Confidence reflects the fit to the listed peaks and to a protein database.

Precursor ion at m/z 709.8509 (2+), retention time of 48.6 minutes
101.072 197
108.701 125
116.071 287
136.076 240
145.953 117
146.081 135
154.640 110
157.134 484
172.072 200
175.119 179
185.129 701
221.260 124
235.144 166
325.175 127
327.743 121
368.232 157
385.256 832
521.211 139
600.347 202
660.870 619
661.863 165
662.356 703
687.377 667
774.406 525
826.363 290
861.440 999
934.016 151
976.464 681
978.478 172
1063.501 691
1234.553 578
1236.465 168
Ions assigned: 175.12 = y1 +R, 385.26 = y3 +PL, 600.35 = y5 +SQ, 687.38 = y6 +S, 774.41 = y7 +S, 861.44 = y8 +S, 976.46 = y9 +D, 1063.50 = y10 +S, 1234.55 = y12 +GN, 185.13 = b2 +LA, 368.23 = y3-NH3, 157.13 = a2, 172.07 = int. GN, 101.07 = imm(Q)
Proposed peptides:
#1 LAGNSDSSSSQPLR	99%
Elemental formula: C56H95N19O24; Explained intensity: 64%; Bond coverage: 9 of 13; Protein match: Ubiquilin-4 (UBQLN4, Q9NRR5); Residues: 309-322; Measured neutral mass: 1417.687 Da; Stretches of unproven order: L1-A2, G3-N4, S10-Q11, P12-L13

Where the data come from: Taxonomy: Homo sapiens. Fragmentation used: HCD.